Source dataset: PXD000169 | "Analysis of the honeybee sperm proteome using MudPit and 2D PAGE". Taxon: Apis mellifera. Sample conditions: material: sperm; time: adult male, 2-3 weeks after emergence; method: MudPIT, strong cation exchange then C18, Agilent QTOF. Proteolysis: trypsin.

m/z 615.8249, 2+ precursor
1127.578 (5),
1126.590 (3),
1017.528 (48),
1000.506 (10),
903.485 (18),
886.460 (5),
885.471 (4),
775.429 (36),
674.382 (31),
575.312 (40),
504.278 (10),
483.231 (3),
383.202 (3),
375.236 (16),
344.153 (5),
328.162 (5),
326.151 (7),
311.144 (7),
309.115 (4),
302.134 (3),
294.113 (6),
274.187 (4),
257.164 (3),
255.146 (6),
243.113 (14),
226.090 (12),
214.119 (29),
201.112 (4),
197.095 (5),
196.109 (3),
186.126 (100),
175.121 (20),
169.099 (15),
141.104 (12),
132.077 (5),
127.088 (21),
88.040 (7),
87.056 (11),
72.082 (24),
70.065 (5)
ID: NVNQTVAETVR [firm]
Elemental formula: C50H87N17O19 | Calculated monoisotopic mass: 1229.6364 Da | Mass error: -0.9 ppm | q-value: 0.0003 | Neutral mass: 1229.635 Da | Order not shown by the fragments: N1-V2
Marked peaks: 72.08: immonium V, 87.06: a1, 175.12: y1, 186.13: a2, 196.11: b2-H2O, 197.10: b2-NH3, 214.12: b2, 243.11: int(NQ), 257.16: y2-NH3, 274.19: y2, 302.13: int(AET), 326.15: int(NQT-H2O), 328.16: b3, 344.15: int(NQT), 375.24: y3, 504.28: y4, 575.31: y5, 674.38: y6, 775.43: y7, 885.47: y8-H2O, 886.46: y8-NH3, 903.49: y8, 1000.51: y9-NH3, 1017.53: y9